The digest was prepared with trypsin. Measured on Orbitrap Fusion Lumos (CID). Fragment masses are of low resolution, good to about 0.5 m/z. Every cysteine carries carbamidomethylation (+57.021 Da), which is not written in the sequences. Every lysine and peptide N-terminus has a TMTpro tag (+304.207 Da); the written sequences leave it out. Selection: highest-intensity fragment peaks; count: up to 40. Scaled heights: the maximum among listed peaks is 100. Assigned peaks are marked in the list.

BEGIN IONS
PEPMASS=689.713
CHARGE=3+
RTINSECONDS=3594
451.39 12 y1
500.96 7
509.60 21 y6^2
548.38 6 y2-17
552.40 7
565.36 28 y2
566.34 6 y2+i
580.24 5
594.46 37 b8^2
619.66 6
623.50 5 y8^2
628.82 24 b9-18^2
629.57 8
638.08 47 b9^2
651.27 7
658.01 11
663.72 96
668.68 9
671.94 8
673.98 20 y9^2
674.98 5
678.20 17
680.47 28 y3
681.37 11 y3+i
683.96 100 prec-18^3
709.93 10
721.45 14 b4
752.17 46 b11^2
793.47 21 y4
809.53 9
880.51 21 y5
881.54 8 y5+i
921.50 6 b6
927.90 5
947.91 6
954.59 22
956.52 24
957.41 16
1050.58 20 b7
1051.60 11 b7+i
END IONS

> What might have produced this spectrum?
LSTDTVEHSLDNK (confidence 99%)

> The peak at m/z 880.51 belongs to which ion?
The peak at m/z 880.51 belongs to y5, i.e. the last 5 residues (SLDNK), charge 1+.

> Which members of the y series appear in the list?
y1, y2, y3, y4, y5, y6, y8 and y9.